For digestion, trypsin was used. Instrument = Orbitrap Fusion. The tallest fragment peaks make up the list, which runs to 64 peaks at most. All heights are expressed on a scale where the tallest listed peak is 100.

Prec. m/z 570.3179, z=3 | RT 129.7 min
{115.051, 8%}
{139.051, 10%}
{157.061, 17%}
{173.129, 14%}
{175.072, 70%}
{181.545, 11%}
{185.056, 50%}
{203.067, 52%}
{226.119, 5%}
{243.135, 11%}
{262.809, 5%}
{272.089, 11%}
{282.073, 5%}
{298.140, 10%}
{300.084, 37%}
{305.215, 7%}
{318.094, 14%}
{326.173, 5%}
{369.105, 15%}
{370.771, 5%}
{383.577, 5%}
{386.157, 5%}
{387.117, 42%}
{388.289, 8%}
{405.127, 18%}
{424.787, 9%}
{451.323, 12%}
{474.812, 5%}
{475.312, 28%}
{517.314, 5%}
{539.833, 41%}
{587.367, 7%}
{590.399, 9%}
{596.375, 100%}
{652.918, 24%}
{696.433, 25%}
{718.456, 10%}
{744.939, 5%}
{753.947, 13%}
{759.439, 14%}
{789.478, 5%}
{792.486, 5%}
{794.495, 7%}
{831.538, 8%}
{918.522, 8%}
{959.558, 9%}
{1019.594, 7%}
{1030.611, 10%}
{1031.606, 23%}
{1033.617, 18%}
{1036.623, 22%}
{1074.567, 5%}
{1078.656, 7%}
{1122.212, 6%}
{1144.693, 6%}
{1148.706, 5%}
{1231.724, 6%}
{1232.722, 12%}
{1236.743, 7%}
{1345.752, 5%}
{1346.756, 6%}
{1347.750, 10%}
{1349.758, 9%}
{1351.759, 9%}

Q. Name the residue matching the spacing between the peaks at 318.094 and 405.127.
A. Delta = 87.033; match: serine (S) (residue mass 87.032).

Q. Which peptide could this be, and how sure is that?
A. DSDSILETLQRK[TMTpro] - high, 99%

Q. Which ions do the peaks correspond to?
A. {"a2": 175.072, "b2-18": 185.056, "b2": 203.067, "int LE": 243.135, "b3-18": 300.084, "cleaved tag": 305.215, "b3": 318.094, "b4-18": 387.117, "b4": 405.127, "y4^2": 424.787, "y1": 451.323, "y5^2": 475.312, "y6^2": 539.833, "y7-18^2": 587.367, "y2-17": 590.399, "y7^2": 596.375, "y8^2": 652.918, "y9^2": 696.433, "y3-17": 718.456, "y10-18^2": 744.939, "y10^2": 753.947, "y4-17": 831.538, "y6": 1078.656}

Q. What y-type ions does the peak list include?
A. y1, y4, y5, y6, y7, y8, y9 and y10.

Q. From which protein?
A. NADH dehydrogenase [ubiquinone] flavoprotein 2, mitochondrial (Ndufv2, Q9D6J6), residues 143 to 154.

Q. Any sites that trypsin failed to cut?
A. 1; cleavage was missed after R11.

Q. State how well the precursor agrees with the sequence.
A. -0.5 ppm, based on a calculated m/z of 570.3182.